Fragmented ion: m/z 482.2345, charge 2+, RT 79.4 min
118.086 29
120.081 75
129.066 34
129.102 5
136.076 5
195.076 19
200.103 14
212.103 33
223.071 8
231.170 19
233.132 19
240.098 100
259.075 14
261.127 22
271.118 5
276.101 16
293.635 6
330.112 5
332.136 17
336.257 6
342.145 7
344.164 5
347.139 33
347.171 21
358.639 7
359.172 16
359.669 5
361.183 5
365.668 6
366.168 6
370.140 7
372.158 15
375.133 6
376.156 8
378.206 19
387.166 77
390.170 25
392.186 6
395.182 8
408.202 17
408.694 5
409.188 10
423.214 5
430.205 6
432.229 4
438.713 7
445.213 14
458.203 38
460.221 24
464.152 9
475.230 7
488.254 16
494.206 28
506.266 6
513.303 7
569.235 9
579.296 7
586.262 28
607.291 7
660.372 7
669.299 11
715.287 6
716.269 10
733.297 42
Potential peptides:
1) (pyro)-QQFAQM(ox)LV (0.99)
Monoisotopic mass: 962.4532 Da
Mass error: +1.3 ppm
Backbone bonds with an ion: 6 of 7
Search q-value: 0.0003
Protein: Clathrin heavy chain 1 (CLTC, Q00610)
Location: 530-537
Organism: Homo sapiens
Measured neutral mass: 962.454 Da
Stretches of unproven order: Q1-Q2
Marked peaks:
| m/z | ion |
|---|---|
| 118.086 | y1+ +V |
| 231.170 | y2+ +L |
| 378.206 | y3+ +M(ox) |
| 506.266 | y4+ +Q |
| 240.098 | b2+ +(pyro)-QQ |
| 387.166 | b3+ +F |
| 458.203 | b4+ +A |
| 586.262 | b5+ +Q |
| 733.297 | b6+ +M(ox) |
| 488.254 | y4-H2O+ |
| 513.303 | y5-CH4SO+ |
| 660.372 | y6-CH4SO+ |
| 223.071 | b2-NH3+ |
| 370.140 | b3-NH3+ |
| 569.235 | b5-NH3+ |
| 669.299 | b6-CH4SO+ |
| 715.287 | b6-H2O+ |
| 716.269 | b6-NH3+ |
| 212.103 | a2+ |
| 359.172 | a3+ |
| 200.103 | int(AQ) |
| 233.132 | int(M(ox)L-CO) |
| 261.127 | int(M(ox)L) |
| 276.101 | int(QM(ox)) |
| 347.139 | int(AQM(ox)) |
| 347.171 | int(QFA) |
| 460.221 | int(AQM(ox)L) |
| 475.230 | int(QFAQ) |
| 494.206 | int(FAQM(ox)) |
| 120.081 | F immonium |

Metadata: Sample species: Homo sapiens. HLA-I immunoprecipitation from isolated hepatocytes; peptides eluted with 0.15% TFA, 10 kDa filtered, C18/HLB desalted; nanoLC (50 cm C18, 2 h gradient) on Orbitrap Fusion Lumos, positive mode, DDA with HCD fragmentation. The sample: extract: HLA-I bound peptides (immunoprecipitation). The peptides were measured without protease digestion. Fragment spectra were generated by HCD and measured on Orbitrap Fusion Lumos.